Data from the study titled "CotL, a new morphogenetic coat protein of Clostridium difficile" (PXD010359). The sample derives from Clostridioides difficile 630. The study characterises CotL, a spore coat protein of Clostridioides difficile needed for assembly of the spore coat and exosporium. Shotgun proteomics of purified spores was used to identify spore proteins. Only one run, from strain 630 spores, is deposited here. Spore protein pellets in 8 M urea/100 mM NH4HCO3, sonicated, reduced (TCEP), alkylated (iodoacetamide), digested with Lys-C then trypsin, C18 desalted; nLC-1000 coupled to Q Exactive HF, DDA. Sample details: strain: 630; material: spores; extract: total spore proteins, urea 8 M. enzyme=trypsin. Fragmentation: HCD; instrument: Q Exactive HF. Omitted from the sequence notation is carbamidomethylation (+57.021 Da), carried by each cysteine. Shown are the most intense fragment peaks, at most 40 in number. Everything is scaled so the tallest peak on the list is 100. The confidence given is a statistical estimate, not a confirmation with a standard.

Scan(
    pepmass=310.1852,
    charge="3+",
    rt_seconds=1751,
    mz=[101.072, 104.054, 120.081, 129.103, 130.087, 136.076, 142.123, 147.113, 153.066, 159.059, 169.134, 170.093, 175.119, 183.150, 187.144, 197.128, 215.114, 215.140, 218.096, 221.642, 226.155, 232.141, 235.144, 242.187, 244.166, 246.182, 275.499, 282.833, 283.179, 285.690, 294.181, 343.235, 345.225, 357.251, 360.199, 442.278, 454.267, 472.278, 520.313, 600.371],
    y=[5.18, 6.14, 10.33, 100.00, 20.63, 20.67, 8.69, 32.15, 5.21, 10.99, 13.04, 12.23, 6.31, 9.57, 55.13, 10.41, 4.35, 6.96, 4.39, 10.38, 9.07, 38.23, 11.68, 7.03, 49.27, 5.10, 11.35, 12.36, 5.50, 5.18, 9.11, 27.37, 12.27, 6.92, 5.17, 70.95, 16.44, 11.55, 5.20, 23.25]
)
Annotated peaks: imm(M) = 104.054, y1 = 175.119, y2-NH3 = 215.114, a2 = 218.096, y4^2 = 221.642, y2 = 232.141, y5^2 = 285.690, y3 = 345.225, y4 = 442.278
Call: NMLKPIGR
Probability: 99%
Modifications: none
Theoretical neutral mass: 927.5324 Da
Error: +1.5 ppm
Matched intensity: 23%
Bonds covered: 5 of 7
Protein match: Probable tRNA sulfurtransferase (thiI, Q189U8)
Stretches of unproven order: N1-L3